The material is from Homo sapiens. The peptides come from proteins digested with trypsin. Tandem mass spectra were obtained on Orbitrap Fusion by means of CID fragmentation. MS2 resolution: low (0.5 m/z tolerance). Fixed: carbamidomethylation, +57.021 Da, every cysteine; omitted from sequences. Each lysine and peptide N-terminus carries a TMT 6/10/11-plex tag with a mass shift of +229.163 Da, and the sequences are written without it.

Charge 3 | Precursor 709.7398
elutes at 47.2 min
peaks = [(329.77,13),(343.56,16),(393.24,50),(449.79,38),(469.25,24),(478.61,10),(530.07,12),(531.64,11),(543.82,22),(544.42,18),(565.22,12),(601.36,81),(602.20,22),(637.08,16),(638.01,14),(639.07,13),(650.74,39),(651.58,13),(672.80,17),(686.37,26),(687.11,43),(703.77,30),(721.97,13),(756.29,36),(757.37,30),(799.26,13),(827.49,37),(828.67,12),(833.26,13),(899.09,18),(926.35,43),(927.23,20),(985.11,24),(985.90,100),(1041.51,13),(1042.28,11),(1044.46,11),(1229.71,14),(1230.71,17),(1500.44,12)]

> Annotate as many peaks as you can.
469.25 → y3 +FFR
756.29 → y6 +ASE
827.49 → y7 +A
926.35 → y8 +V
1041.51 → y9 +D
1229.71 → y11 +GM
393.24 → b3++ +KVV
449.79 → b4++ +I
478.61 → b5++ +G
543.82 → b6++ +M
601.36 → b7++ +D
650.74 → b8++ +V
343.56 → b2++ or y5++
686.37 → b2 or b9++
703.77 → precursor-H2O+++
828.67 → y7 iso1
927.23 → y8 iso1

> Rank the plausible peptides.
KVVIGMDVAASEFFR
How sure: 99%

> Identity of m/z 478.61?
m/z 478.61 = b5++; the first 5 residues (KVVIG), charge 2+.

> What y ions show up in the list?
y3, y6, y7, y8, y9 and y11.

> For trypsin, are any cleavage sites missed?
After K1; 1 in total.

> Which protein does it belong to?
Alpha-enolase (ENO1, P06733), residues 239 to 253.